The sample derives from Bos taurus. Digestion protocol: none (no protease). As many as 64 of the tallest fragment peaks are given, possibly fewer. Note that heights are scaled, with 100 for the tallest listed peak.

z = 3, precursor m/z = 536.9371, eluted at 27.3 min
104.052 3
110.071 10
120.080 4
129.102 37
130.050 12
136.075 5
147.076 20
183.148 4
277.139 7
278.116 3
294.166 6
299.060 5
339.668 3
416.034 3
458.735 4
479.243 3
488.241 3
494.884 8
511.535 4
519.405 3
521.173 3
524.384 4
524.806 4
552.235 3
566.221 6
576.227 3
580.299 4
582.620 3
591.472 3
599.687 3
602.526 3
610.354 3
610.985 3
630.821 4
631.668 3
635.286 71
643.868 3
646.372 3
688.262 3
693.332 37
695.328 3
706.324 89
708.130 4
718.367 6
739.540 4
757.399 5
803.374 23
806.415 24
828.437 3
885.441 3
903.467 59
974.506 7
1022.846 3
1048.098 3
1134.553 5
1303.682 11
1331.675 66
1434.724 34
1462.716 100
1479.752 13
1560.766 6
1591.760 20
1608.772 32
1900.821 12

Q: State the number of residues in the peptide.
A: Residue count: 14.

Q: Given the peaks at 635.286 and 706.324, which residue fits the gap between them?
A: Gap of 71.038 observed, consistent with residue mass 71.037 for alanine (A).

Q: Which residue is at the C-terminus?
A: That is glutamine (Q).

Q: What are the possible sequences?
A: HRPEDAPLSRTAMQ (prob. 99%)

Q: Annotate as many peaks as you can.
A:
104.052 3 imm(M)
110.071 10 imm(H)
120.080 4 unknown
129.102 37 unknown
130.050 12 y1-NH3
136.075 5 unknown
147.076 20 y1
183.148 4 unknown
277.139 7 b2-NH3
278.116 3 y2
294.166 6 b2
299.060 5 unknown
339.668 3 unknown
416.034 3 unknown
458.735 4 b8++
479.243 3 y9-NH3++
488.241 3 unknown
494.884 8 unknown
511.535 4 unknown
519.405 3 unknown
521.173 3 unknown
524.384 4 unknown
524.806 4 unknown
552.235 3 unknown
566.221 6 unknown
576.227 3 unknown
580.299 4 b10++
582.620 3 unknown
591.472 3 unknown
599.687 3 unknown
602.526 3 unknown
610.354 3 unknown
610.985 3 unknown
630.821 4 b11++
631.668 3 unknown
635.286 71 b5
643.868 3 unknown
646.372 3 unknown
688.262 3 unknown
693.332 37 y6
695.328 3 unknown
706.324 89 b6
708.130 4 unknown
718.367 6 unknown
739.540 4 unknown
757.399 5 unknown
803.374 23 b7
806.415 24 y7
828.437 3 unknown
885.441 3 unknown
903.467 59 y8
974.506 7 y9
1022.846 3 unknown
1048.098 3 unknown
1134.553 5 unknown
1303.682 11 a12
1331.675 66 b12
1434.724 34 a13
1462.716 100 b13
1479.752 13 unknown
1560.766 6 unknown
1591.760 20 unknown
1608.772 32 unknown
1900.821 12 unknown

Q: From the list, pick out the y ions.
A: y1, y2, y6, y7, y8 and y9.

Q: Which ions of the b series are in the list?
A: b2, b5, b6, b7, b8, b10, b11, b12 and b13.

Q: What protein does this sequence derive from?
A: phosphatidylinositol-3,4,5-trisphosphate 5-phosphatase (INPP5D, A7MBK3), residues 1181 to 1194.